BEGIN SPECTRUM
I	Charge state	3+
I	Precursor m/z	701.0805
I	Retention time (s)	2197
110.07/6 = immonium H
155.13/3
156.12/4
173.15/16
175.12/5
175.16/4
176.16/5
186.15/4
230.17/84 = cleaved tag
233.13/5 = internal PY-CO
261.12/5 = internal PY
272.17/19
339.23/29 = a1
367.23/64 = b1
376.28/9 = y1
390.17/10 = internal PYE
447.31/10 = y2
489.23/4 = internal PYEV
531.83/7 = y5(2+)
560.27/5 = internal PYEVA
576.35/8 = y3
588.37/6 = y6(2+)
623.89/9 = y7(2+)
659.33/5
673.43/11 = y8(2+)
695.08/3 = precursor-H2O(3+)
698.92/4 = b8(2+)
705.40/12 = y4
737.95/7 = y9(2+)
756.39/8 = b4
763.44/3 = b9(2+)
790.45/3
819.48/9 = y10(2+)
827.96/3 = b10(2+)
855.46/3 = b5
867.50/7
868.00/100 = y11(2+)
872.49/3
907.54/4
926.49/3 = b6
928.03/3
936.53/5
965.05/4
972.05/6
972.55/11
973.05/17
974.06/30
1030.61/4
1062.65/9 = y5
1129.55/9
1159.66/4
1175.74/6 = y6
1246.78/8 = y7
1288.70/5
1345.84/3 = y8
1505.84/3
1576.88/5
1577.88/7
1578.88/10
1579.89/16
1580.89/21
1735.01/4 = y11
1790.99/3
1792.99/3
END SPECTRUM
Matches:
1) (+229.16)-HPYEVAIK(+229.16)EEAK(+229.16) (0.99)
Modifications: a TMT 6/10/11-plex tag on the N-terminus, a TMT 6/10/11-plex tag on K8 and a TMT 6/10/11-plex tag on K12 | Molecular formula: C88[13C]12H160N19[15N]3O26 | Source protein: Peroxisomal bifunctional enzyme (Ehhadh, Q9DBM2) | Location: 241-252 | Organism: Mus musculus | Neutral mass: 2100.220 Da | Order not fixed by the main ion series: none

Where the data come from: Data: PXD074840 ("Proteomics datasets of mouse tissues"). The sample was obtained from Mus musculus. The sample: strain: C57BL/6N; sex: male and female mixed in TMT set. Enzyme used for proteolysis: trypsin. How were the spectra acquired? On Orbitrap Exploris 240, using HCD.